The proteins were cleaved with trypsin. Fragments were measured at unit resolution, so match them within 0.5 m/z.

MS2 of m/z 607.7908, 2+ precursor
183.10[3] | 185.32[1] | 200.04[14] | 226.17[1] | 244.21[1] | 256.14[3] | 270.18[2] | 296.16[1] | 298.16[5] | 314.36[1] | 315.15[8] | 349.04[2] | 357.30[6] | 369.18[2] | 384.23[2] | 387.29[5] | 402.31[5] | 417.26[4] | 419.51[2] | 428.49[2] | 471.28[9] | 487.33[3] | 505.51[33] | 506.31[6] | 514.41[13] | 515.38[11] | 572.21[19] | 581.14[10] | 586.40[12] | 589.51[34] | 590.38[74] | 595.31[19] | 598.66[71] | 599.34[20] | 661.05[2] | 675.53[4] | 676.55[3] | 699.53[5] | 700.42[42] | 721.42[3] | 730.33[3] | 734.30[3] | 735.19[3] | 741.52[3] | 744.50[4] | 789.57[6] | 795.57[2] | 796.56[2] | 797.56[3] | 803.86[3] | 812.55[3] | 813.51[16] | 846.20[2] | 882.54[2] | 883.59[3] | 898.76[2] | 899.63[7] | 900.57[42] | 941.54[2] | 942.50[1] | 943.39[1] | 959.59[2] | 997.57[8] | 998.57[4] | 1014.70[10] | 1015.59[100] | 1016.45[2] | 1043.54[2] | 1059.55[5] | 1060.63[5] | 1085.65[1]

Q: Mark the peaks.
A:
  256.14 y2 +TK(+8.01)
  357.30 y3 +T
  471.28 y4 +N
  586.40 y5 +D
  700.42 y6 +N
  813.51 y7 +L
  900.57 y8 +S
  1015.59 y9 +D
  572.21 y10(2+) +Q
  200.04 b2 +AQ
  315.15 b3 +D
  402.31 b4 +S
  515.38 b5 +L
  744.50 b7 +ND
  959.59 b9 +NT
  1060.63 b10 +T
  795.57 y7-18
  882.54 y8-18
  883.59 y8-17
  997.57 y9-18
  183.10 b2-17
  298.16 b3-17
  384.23 b4-18
  1043.54 b10-17
  487.33 a5
  598.66 precursor-18(2+)
  1016.45 y9 iso1

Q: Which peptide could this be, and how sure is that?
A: AQDSLNDNTTK(+8.01)
Reliability: 99%

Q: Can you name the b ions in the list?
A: b2, b3, b4, b5, b7, b9 and b10.